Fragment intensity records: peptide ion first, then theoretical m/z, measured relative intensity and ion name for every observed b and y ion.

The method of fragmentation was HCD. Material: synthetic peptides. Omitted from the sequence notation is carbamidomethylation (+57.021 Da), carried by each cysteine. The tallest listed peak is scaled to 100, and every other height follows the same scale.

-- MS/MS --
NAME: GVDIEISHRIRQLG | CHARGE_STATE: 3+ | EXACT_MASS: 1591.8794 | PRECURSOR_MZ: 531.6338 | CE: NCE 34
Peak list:
> 157.097|12% = b2
> 189.123|2% = y2
> 272.124|8% = b3
> 440.267|2% = y7++
> 483.783|4% = y8++
> 540.325|15% = y9++
> 586.367|2% = y5
> 604.847|34% = y10++
> 661.389|32% = y11++
> 718.902|100% = y12++

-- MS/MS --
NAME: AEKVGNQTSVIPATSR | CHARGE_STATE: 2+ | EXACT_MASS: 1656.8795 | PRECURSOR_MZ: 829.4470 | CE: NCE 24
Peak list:
> 175.119|3% = y1
> 262.151|6% = y2
> 329.182|12% = b3
> 363.199|5% = y3
> 428.250|29% = b4
> 485.272|7% = b5
> 531.289|100% = y5
> 599.315|6% = b6
> 644.373|25% = y6
> 727.373|9% = b7
> 729.407|50% = y14++
> 743.441|7% = y7
> 828.421|7% = b8
> 931.521|29% = y9
> 1014.521|10% = b10
> 1059.579|11% = y10
> 1127.605|48% = b11
> 1173.622|9% = y11
> 1230.644|54% = y12
> 1329.712|24% = y13

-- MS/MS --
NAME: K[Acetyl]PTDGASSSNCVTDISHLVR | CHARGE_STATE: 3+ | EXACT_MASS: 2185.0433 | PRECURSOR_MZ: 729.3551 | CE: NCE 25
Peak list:
> 175.119|16% = y1
> 268.166|20% = b2
> 362.727|8% = y6++
> 369.213|7% = b3
> 387.271|5% = y3
> 470.764|30% = y8++
> 484.240|14% = b4
> 524.330|13% = y4
> 574.238|44% = b11++
> 600.314|13% = y10++
> 611.362|34% = y5
> 612.299|8% = b6
> 657.335|8% = y11++
> 674.296|21% = b13++
> 699.331|6% = b7
> 700.851|7% = y12++
> 724.446|13% = y6
> 744.367|7% = y13++
> 787.883|24% = y14++
> 823.402|8% = y15++
> 839.473|28% = y7
> 851.912|35% = y16++
> 873.395|6% = b9
> 900.397|4% = b17++
> 909.426|23% = y17++
> 940.521|100% = y8
> 959.950|52% = y18++
> 987.438|7% = b10
> 1006.473|5% = b19++
> 1008.476|45% = y19++
> 1147.468|16% = b11

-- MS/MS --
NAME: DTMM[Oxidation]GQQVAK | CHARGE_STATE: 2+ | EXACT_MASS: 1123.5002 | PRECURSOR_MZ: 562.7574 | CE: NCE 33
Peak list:
> 147.113|24% = y1
> 217.082|31% = b2
> 218.150|37% = y2
> 317.218|17% = y3
> 348.122|11% = b3
> 389.200|8% = y7++
> 445.277|12% = y4
> 454.720|22% = y8++
> 495.158|6% = b4
> 505.244|1% = y9++
> 552.179|1% = b5
> 573.336|5% = y5
> 630.357|100% = y6
> 680.238|2% = b6
> 777.392|73% = y7
> 808.296|3% = b7
> 907.365|1% = b8
> 908.433|27% = y8

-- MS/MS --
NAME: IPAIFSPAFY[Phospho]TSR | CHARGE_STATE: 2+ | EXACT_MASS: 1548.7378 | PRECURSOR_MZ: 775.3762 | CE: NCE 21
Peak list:
> 175.119|1% = y1
> 211.144|12% = b2
> 262.151|1% = y2
> 282.181|34% = b3
> 363.199|1% = y3
> 395.265|49% = b4
> 461.197|1% = y7++
> 504.713|1% = y8++
> 542.334|40% = b5
> 578.247|4% = y9++
> 606.228|4% = y4
> 629.366|32% = b6
> 634.789|4% = y10++
> 670.308|7% = y11++
> 718.834|100% = y12++
> 753.297|2% = y5
> 797.456|3% = b8
> 824.334|7% = y6
> 921.387|73% = y7
> 944.524|1% = b9
> 1008.419|62% = y8
> 1155.487|75% = y9
> 1187.554|1% = b10
> 1268.571|12% = y10
> 1339.608|17% = y11
> 1436.661|1% = y12

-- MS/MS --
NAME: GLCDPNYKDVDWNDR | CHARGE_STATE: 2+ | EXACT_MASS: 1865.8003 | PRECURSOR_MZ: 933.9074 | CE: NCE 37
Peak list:
> 171.113|18% = b2
> 175.119|53% = y1
> 290.146|3% = y2
> 331.143|10% = b3
> 404.189|8% = y3
> 446.170|3% = b4
> 524.246|3% = y8++
> 590.268|100% = y4
> 662.799|3% = y10++
> 705.295|22% = y5
> 711.326|24% = y11++
> 804.363|53% = y6
> 820.329|3% = b7
> 919.390|64% = y7
> 1047.485|38% = y8
> 1210.549|24% = y9
> 1324.592|10% = y10
> 1421.644|38% = y11

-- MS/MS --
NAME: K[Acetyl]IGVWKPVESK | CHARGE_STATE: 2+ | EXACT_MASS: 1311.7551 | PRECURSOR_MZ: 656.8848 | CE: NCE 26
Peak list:
> 147.113|22% = y1
> 234.145|35% = y2
> 284.197|39% = b2
> 341.218|18% = b3
> 363.187|5% = y3
> 440.287|25% = b4
> 515.290|29% = y9++
> 559.309|47% = y5
> 571.832|4% = y10++
> 626.366|6% = b5
> 687.404|18% = y6
> 873.483|44% = y7
> 950.582|5% = b8
> 972.551|7% = y8
> 1029.573|100% = y9
> 1079.625|25% = b9
> 1142.657|10% = y10
> 1166.657|6% = b10

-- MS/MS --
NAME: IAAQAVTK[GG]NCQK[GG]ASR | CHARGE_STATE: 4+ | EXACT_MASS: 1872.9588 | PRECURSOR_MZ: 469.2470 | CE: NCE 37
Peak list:
> 175.119|29% = y1
> 185.128|34% = b2
> 256.166|11% = b3
> 262.151|42% = y2
> 288.167|2% = y4++
> 333.188|75% = y3
> 384.224|14% = b4
> 432.211|6% = y6++
> 455.261|13% = b5
> 489.233|3% = y7++
> 575.326|50% = y4
> 586.298|3% = b10++
> 610.302|16% = y8++
> 660.826|20% = y9++
> 703.385|28% = y5
> 710.360|4% = y10++
> 745.878|4% = y11++
> 863.415|53% = y6
> 977.458|100% = y7
> 1219.596|9% = y8
> 1320.644|11% = y9

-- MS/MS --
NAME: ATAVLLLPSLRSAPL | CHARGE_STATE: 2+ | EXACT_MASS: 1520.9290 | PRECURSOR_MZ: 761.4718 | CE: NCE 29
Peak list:
> 173.092|1% = b2
> 229.155|16% = y2
> 244.129|5% = b3
> 343.198|12% = b4
> 420.751|1% = y8++
> 456.282|15% = b5
> 543.325|2% = y5
> 569.366|18% = b6
> 682.450|5% = b7
> 743.441|2% = y7
> 840.494|100% = y8
> 953.578|32% = y9
> 1066.662|25% = y10
> 1179.746|16% = y11
> 1278.814|1% = y12
> 1293.789|11% = b13